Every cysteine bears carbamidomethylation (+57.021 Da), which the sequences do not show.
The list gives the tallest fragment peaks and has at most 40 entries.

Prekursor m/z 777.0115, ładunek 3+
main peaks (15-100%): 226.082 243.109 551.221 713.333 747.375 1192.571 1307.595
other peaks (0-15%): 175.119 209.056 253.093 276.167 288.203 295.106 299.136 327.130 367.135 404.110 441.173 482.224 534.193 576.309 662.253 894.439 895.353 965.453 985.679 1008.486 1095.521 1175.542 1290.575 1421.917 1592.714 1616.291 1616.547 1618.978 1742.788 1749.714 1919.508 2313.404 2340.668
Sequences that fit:
1. NQSEQPSNHDPSNFGNNSVTR - confident
Share of listed intensity explained: 72%
Backbone bonds with an ion: 11 of 20
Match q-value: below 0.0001
Order not shown by the fragments: N1-Q2, S3-Q5, P6-H9, G15-N16, N17-V19
Ion assignments: y1 = 175.119; b2-NH3 = 226.082; b2 = 243.109; int(HD) = 253.093; y2 = 276.167; int(PSN) = 299.136; int(NHD) = 367.135; b4-H2O = 441.173; int(PSNHD) = 551.221; y5 = 576.309; y7 = 747.375; y8 = 894.439; y9 = 1008.486; y10 = 1095.521; y11-NH3 = 1175.542; y11 = 1192.571; y12-NH3 = 1290.575; y12 = 1307.595; y16 = 1742.788

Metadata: Sample organism: Schistosoma mansoni. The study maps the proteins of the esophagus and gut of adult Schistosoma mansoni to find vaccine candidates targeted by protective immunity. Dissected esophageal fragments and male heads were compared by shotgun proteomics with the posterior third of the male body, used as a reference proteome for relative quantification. The sample was digested using trypsin.